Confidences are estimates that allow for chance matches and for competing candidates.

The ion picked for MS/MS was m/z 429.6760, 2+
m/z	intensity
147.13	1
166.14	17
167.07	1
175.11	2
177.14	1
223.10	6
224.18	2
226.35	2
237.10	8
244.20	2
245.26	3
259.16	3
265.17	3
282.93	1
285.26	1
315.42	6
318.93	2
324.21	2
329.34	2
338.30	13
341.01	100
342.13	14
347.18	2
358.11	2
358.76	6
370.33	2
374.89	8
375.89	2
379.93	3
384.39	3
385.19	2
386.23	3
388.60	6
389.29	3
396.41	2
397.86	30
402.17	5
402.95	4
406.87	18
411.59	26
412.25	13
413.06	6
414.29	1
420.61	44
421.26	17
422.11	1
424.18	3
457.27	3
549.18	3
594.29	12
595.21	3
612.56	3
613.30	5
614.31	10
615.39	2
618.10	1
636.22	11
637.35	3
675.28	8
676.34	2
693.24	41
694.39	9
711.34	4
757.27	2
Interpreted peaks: y1 166.14, y2 223.10, a2 237.10, b2 265.17, b3 402.17, p-H2O²⁺ 420.61, y4 457.27, b4 549.18, y5 594.29, y5 M+1 595.21, b5 636.22, b5 M+1 637.35, b6-H2O 675.28, b6-H2O M+1 676.34, b6 693.24, b6 M+1 694.39, y6 757.27
Suggested sequence: TYHM[Oxidation]SGF - almost certain, 99%
Formula: C38H51N9O12S
Calculated mass: 857.3378 Da
Precursor error: -0.4 ppm
Bonds covered: 6 of 6
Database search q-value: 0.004
Taxon: Butyrivibrio fibrisolvens
Precursor neutral mass: 857.337 Da
Cleavage: one end was not made by the enzyme

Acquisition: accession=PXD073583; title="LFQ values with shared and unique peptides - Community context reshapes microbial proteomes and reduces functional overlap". Experimental condition: medium: YCFA medium. Digested with trypsin. The technique used to fragment the peptides was CID. MS2 resolution: low (0.5 m/z tolerance).